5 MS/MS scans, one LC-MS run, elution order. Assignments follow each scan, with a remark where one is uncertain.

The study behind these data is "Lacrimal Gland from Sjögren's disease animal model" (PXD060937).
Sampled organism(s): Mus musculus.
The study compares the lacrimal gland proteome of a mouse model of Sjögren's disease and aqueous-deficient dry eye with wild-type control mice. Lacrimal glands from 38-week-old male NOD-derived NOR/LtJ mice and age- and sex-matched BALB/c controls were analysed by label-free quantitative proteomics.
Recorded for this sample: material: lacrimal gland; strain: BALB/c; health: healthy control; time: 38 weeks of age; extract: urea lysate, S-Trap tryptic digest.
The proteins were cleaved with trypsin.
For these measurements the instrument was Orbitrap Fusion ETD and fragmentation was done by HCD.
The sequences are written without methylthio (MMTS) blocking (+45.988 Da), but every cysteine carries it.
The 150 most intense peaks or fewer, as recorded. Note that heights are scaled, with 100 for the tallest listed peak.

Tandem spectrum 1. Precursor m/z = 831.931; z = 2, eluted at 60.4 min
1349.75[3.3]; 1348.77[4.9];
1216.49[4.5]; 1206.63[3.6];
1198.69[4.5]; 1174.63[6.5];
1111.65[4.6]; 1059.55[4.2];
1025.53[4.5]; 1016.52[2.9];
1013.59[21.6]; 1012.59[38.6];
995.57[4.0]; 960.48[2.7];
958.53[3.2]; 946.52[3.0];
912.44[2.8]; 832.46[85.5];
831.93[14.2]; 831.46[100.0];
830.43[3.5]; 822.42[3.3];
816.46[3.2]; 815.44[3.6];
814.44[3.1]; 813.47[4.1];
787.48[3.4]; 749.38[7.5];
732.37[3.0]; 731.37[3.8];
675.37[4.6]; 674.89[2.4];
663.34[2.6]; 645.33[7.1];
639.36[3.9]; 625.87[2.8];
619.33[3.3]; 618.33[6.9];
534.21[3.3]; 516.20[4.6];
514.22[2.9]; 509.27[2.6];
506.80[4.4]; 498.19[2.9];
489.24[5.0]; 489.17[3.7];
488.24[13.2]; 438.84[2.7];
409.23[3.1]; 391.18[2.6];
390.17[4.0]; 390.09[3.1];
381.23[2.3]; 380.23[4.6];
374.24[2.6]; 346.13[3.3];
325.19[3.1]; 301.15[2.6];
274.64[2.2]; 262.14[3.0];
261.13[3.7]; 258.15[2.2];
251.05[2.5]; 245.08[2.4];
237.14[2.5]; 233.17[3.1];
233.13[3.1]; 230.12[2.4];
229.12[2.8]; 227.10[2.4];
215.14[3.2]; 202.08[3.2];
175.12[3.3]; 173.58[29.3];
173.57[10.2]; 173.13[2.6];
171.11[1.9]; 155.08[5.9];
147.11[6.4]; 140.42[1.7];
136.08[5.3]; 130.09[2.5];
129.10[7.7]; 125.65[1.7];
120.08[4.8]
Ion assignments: 147.11 is y1; 374.24 is y3; 787.48 is y7; 1012.59 is y9; 506.80 is y9++; 1111.65 is y10; 1198.69 is y11; 251.05 is b2; 129.10 is y1-H2O; 130.09 is y1-NH3; 995.57 is y9-NH3; 346.13 is b3-H2O; 534.21 is b5-H2O; 831.93 is precursor++; 301.15 is internal TQA; 325.19 is internal VPQ; 1013.59 is y9 isotope
Sequences that fit:
  CTLTSVPQTQALLNK (confidence 0.99)
Theoretical neutral mass: 1661.8481 Da
Protein's organism: Mus musculus
Observed mass: 1661.847 Da
Stretches of unproven order: C1-T2, L3-T4, P7-Q8, T9-L12, L13-N14

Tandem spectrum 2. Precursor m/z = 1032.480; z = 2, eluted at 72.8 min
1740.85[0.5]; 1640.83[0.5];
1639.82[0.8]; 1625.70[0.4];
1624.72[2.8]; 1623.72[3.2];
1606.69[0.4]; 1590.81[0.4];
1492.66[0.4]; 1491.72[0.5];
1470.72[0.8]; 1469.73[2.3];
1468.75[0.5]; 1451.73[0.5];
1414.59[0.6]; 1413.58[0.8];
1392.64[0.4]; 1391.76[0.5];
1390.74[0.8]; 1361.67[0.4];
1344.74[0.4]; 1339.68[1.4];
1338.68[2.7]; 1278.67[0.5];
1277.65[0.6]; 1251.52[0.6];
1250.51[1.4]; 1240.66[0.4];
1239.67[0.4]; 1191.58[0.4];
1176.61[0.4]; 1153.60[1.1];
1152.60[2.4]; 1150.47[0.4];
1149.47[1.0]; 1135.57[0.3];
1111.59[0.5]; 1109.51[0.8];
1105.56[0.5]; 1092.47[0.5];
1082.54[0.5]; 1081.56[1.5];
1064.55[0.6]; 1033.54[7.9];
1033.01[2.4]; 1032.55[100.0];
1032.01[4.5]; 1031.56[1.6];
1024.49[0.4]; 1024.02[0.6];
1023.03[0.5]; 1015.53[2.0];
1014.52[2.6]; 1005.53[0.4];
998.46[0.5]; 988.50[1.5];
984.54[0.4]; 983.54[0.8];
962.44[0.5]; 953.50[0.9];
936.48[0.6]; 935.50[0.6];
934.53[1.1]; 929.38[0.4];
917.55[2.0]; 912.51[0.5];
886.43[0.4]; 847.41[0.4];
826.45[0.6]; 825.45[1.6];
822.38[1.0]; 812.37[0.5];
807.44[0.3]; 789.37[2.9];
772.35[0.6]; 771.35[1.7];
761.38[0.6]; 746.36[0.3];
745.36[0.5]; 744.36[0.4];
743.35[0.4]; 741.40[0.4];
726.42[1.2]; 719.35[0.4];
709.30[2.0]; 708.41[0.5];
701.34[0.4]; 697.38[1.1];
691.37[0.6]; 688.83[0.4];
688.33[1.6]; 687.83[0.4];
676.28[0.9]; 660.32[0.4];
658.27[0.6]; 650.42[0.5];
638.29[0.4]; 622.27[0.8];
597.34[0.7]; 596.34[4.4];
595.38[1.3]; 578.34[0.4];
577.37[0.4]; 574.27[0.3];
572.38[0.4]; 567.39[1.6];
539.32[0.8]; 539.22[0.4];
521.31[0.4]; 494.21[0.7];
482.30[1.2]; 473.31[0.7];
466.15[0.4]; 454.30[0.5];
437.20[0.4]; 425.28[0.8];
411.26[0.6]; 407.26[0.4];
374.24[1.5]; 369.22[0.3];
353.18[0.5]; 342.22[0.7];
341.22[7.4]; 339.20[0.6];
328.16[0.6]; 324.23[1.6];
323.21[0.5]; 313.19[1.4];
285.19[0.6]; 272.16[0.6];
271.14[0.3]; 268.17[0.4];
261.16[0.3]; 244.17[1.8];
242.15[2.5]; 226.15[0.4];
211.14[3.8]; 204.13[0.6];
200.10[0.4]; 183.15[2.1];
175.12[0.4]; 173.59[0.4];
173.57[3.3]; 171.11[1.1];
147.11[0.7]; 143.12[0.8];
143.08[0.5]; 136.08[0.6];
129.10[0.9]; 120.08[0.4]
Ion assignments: 374.24 is y3; 929.38 is y7; 1092.47 is y8; 1149.47 is y9; 1250.51 is y10; 1413.58 is y11; 1623.72 is y13; 812.37 is y13++; 171.11 is b2; 242.15 is b3; 313.19 is b4; 1135.57 is b11; 1606.69 is y13-NH3; 143.12 is a2; 285.19 is a4; 136.08 is imm Y; 1150.47 is y9 isotope; 1251.52 is y10 isotope; 1414.59 is y11 isotope; 1624.72 is y13 isotope
Sequences that fit:
  GIAAQPLYTGYCNYENKI (confidence 0.90)
Theoretical neutral mass: 2062.9492 Da
Protein's organism: Mus musculus
Observed mass: 2062.945 Da
Stretches of unproven order: G1-I2, P6-L7, C12-E15, N16-I18
Looks chimeric with: TFYGLHQDFPSVVVVGLGK/2 at m/z 1032.05, with 147.11 is y1; 204.13 is y2; 473.31 is y5; 572.38 is y6; 719.35 is b6; 847.41 is b7; 962.44 is b8; 1109.51 is b9; 1491.72 is b13

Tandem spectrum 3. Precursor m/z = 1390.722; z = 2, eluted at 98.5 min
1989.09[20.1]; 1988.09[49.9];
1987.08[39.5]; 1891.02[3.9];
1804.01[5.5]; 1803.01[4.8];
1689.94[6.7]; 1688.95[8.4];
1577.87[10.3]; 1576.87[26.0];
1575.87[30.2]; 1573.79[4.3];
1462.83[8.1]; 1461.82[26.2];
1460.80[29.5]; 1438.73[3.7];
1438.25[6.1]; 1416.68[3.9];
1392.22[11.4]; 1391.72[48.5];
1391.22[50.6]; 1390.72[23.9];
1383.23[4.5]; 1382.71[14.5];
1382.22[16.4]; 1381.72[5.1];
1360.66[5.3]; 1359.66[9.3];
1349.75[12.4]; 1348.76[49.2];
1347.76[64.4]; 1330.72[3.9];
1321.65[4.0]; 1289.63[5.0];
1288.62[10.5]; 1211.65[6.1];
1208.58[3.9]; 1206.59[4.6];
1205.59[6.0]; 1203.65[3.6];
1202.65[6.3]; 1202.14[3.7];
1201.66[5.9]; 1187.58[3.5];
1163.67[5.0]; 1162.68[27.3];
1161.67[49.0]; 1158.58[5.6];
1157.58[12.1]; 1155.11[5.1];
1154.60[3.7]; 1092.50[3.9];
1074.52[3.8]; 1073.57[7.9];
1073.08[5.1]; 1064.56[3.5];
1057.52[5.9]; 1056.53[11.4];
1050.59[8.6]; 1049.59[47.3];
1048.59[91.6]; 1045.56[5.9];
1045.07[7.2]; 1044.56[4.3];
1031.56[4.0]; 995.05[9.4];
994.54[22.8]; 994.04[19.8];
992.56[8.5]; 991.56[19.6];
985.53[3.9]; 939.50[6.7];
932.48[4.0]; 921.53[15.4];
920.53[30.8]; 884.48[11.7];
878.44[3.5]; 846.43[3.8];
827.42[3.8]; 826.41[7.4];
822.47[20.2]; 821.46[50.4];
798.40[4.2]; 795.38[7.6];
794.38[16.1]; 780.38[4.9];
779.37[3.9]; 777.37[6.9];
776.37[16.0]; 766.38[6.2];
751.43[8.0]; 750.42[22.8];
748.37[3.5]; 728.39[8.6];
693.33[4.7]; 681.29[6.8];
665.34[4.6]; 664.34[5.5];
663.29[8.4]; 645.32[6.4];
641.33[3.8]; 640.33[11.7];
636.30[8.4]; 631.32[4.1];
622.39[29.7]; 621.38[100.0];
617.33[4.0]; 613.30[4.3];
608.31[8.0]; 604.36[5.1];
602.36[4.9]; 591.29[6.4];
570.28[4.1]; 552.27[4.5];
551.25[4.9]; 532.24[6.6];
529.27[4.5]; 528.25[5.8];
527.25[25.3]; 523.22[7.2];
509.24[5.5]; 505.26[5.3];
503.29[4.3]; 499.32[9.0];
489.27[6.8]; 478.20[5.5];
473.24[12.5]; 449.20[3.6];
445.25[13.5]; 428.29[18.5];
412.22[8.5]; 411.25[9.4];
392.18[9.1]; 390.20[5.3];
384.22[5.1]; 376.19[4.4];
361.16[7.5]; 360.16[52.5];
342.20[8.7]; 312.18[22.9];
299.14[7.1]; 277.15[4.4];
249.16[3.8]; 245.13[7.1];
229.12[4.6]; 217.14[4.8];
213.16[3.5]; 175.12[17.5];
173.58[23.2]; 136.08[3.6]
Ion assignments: 175.12 is y1; 312.18 is y2; 411.25 is y3; 621.38 is y5; 750.42 is y6; 821.46 is y7; 920.53 is y8; 991.56 is y9; 1048.59 is y10; 1161.67 is y11; 1347.76 is y12; 1575.87 is y14; 1688.95 is y15; 1803.01 is y16; 1987.08 is y18; 994.04 is y18++; 1044.56 is y19++; 1073.08 is y20++; 1154.60 is y21++; 245.13 is b2; 360.16 is b3; 473.24 is b4; 693.33 is b6; 794.38 is b7; 1092.50 is b10; 1205.59 is b11; 604.36 is y5-NH3; 1031.56 is y10-NH3; 1330.72 is y12-NH3; 985.53 is y18-NH3++; 1064.56 is y20-NH3++; 1202.14 is y22-H2O++; 776.37 is b7-H2O; 1187.58 is b11-H2O; 1416.68 is b13-NH3; 217.14 is a2; 445.25 is a4; 766.38 is a7; 1381.72 is precursor-H2O++; 1382.22 is precursor-NH3++; 1390.72 is precursor++; 229.12 is internal DL; 249.16 is internal LY-CO; 277.15 is internal LY; 299.14 is internal PSN; 392.18 is internal DLY; 412.22 is internal PSNI; 449.20 is internal DLYG; 523.22 is internal MDLY; 527.25 is internal PSNID; 640.33 is internal PSNIDI; 136.08 is imm Y; 361.16 is b3 isotope; 528.25 is internal PSNID isotope; 622.39 is y5 isotope; 641.33 is internal PSNIDI isotope; 751.43 is y6 isotope; 777.37 is b7-H2O isotope; 795.38 is b7 isotope; 822.47 is y7 isotope; 921.53 is y8 isotope; 992.56 is y9 isotope; 994.54 is y18++ isotope; 995.05 is y18++ 2nd isotope; 1045.07 is y19++ isotope; 1045.56 is y19++ 2nd isotope; 1049.59 is y10 isotope; 1050.59 is y10 2nd isotope; 1073.57 is y20++ isotope; 1155.11 is y21++ isotope; 1162.68 is y11 isotope; 1163.67 is y11 2nd isotope; 1206.59 is b11 isotope; 1348.76 is y12 isotope; 1349.75 is y12 2nd isotope; 1382.71 is precursor-NH3++ isotope; 1391.22 is precursor++ isotope; 1391.72 is precursor++ 2nd isotope; 1392.22 is precursor++ 3rd isotope; 1576.87 is y14 isotope; 1577.87 is y14 2nd isotope; 1689.94 is y15 isotope; 1804.01 is y16 isotope; 1988.09 is y18 isotope; 1989.09 is y18 2nd isotope
Sequences that fit:
  LMDLYGTPSNIDIWLGAVAEPLVHR (confidence 0.99)
Theoretical neutral mass: 2779.4367 Da
Protein's organism: Mus musculus
Observed mass: 2779.429 Da
Stretches of unproven order: L1-M2, P8-S9, D12-I13, P21-L22
Looks chimeric with: IVEFLQSFDEITAMTGDGVNDAPALK/2 at m/z 1391.18, with 213.16 is b2; 342.20 is b3; 428.29 is y4; 489.27 is b4; 499.32 is y5; 602.36 is b5; 728.39 is y7; 884.48 is y9; 1056.53 is y11; 1157.58 is y12; 1208.58 is b10; 1288.62 is y13; 1359.66 is y14; 1573.79 is y16

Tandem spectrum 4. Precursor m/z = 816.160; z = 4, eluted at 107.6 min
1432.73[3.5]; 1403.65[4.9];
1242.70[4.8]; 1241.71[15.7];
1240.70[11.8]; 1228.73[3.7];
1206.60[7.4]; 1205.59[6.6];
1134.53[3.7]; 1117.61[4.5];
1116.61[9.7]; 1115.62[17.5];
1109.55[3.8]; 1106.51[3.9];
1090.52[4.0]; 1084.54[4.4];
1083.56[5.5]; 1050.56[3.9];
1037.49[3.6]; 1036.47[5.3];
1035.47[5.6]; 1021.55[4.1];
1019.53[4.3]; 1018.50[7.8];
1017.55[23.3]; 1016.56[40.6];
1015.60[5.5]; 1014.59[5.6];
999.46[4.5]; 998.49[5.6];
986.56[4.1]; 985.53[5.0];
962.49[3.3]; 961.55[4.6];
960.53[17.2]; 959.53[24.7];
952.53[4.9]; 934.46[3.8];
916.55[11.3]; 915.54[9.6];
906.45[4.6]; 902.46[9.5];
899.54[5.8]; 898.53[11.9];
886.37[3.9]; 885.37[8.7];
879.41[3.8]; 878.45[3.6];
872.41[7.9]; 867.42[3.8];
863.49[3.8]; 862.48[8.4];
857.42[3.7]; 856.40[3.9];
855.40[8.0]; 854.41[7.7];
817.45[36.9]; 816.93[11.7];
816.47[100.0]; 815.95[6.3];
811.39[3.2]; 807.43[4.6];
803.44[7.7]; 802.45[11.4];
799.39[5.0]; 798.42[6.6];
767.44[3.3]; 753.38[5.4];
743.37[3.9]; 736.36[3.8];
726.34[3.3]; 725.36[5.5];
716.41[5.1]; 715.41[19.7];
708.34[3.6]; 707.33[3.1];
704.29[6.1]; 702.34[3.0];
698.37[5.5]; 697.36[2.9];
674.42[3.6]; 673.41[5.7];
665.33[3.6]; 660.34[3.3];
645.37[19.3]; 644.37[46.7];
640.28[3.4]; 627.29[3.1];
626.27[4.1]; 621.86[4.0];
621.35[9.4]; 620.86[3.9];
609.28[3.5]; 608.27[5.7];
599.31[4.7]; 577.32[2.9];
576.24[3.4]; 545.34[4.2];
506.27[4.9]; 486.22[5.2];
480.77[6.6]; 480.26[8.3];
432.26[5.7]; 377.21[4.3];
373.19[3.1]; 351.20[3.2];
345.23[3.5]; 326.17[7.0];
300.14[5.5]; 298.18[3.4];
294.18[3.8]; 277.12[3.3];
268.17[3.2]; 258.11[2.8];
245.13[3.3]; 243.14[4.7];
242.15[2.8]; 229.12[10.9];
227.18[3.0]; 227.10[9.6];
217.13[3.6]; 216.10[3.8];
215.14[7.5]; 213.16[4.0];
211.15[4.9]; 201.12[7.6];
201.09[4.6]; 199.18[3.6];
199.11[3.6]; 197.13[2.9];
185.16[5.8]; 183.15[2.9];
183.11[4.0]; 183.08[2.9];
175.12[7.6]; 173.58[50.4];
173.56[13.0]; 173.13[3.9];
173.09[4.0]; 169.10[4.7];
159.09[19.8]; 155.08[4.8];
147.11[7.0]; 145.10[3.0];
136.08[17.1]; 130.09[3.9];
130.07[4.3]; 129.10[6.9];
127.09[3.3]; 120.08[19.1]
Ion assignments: 147.11 is y1; 377.21 is y3; 644.37 is y6; 715.41 is y7; 862.48 is y8; 959.53 is y9; 480.26 is y9++; 1016.56 is y10; 1115.62 is y11; 1228.73 is y12; 201.09 is b2; 743.37 is b7; 872.41 is b8; 1035.47 is b9; 1134.53 is b10; 1205.59 is b11; 129.10 is y1-H2O; 130.09 is y1-NH3; 698.37 is y7-NH3; 183.08 is b2-H2O; 626.27 is b6-H2O; 725.36 is b7-H2O; 726.34 is b7-NH3; 854.41 is b8-H2O; 855.40 is b8-NH3; 173.09 is a2; 268.17 is internal PGI; 300.14 is internal PAM; 373.19 is internal GPFA; 599.31 is internal PAMWL; 120.08 is imm F; 136.08 is imm Y; 159.09 is imm W; 645.37 is y6 isotope; 716.41 is y7 isotope; 856.40 is b8-NH3 isotope; 863.49 is y8 isotope; 960.53 is y9 isotope; 1017.55 is y10 isotope; 1036.47 is b9 isotope; 1206.60 is b11 isotope
Sequences that fit:
  EALDNTVEYVAQNTPAMWLVGPFAPGITEK (confidence 0.90)
Theoretical neutral mass: 3260.6064 Da
Protein's organism: Mus musculus
Observed mass: 3260.611 Da
Stretches of unproven order: E1-A2, L3-V7, Q12-W18, P25-I27, T28-E29

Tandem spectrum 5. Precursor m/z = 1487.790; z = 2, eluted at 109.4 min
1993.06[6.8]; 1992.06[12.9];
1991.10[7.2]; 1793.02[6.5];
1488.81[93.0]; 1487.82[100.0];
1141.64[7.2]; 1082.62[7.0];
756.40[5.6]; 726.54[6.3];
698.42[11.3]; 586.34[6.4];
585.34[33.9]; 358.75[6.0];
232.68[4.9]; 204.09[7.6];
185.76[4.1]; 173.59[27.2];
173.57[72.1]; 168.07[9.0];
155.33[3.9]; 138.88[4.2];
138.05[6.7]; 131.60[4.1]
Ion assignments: 585.34 is y5; 698.42 is y6; 1082.62 is y10; 1793.02 is y17; 1991.10 is y19; 756.40 is b8; 586.34 is y5 isotope
Sequences that fit:
  GLAQADLSLDPTPSGLENLAAEILPAELR (confidence 0.60)
  anything else (confidence 0.40)
Observed mass: 2973.565 Da